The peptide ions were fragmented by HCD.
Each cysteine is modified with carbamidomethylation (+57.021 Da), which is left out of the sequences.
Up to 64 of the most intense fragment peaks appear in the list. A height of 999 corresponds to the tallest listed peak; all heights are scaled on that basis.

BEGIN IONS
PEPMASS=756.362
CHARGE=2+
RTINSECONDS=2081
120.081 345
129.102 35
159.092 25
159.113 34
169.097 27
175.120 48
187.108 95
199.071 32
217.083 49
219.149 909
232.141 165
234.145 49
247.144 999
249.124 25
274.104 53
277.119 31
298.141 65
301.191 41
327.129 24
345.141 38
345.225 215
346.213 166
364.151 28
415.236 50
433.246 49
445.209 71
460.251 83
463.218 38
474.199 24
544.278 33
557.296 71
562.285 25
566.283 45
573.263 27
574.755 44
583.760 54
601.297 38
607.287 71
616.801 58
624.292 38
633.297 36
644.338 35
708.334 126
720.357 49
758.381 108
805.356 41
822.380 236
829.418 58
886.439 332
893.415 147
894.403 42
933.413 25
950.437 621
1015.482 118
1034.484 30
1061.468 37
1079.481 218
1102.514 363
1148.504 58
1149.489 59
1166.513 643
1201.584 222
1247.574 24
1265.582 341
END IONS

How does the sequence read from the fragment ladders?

Neutral mass 1510.709 Da (precursor m/z 756.362, 2+).

y series from the C-terminal end, starting value H2O + H+ (19.018):
y1 175.120: +156.102 = R
y2 232.141: +57.021 = G
y3 345.225: +113.084 = L/I
y4 460.251: +115.026 = D
y5 607.287: +147.036 = M(+15.99)
y6 708.334: +101.047 = T
y7 822.380: +114.046 = N
y8 893.415: +71.035 = A
y9 950.437: +57.022 = G
y10 1079.481: +129.044 = E
y11 1166.513: +87.032 = S
y12 1265.582: +99.069 = V
Mass difference, last y ion to MH+: 246.13 = maybe F + V; order not shown

Here is the b series, read from the N-terminus and starting from a proton (1.007):
b2 247.144: +246.137 = maybe F + V; order not shown
b3 346.213: +99.069 = V
b4 433.246: +87.033 = S
b5 562.285: +129.039 = E

So far the sequence reads (246.137 Da)VSEGANTM[Oxidation]DLGR, with masses in place of the unread parts. L = Leu or Ile.

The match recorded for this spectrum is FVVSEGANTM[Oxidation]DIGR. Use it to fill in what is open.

FV accounts for the 246.137 gap (calc. 246.137).
Its calculated mass is 1510.709 Da, and the precursor gives 1510.709.

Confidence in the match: 0.99
Identified fragments: 247.14 = b2 | 219.15 = a2 | 1166.51 = y11 | 950.44 = y9 | 1102.51 = y11-CH4SO | 120.08 = imm. F | 1265.58 = y12 | 886.44 = y9-CH4SO | 822.38 = y7 | 1201.58 = y12-CH4SO | 1079.48 = y10 | 345.23 = y3 | 346.21 = b3 | 232.14 = y2 | 893.42 = y8 | 708.33 = y6 | 1015.48 = y10-CH4SO | 758.38 = y7-CH4SO | 187.11 = internal VS | 460.25 = y4 | 607.29 = y5 | 1149.49 = b11-H2O | 829.42 = y8-CH4SO | 1148.50 = y11-H2O | 583.76 = y11^2 | 274.10 = internal SEG | 415.24 = b4-H2O | 217.08 = internal SE | 433.25 = b4 | 175.12 = y1 | 574.76 = y11-H2O^2 | 805.36 = y7-NH3 | 624.29 = y12-H2O^2 | 345.14 = internal SEGA | 601.30 = b6-H2O | 1061.47 = y10-H2O | 633.30 = y12^2 | 644.34 = y6-CH4SO | 159.11 = internal VS-CO | 544.28 = b5-H2O | 199.07 = internal SE-H2O | 169.10 = internal VS-H2O | 933.41 = y9-NH3 | 562.29 = b5 | 1247.57 = y12-H2O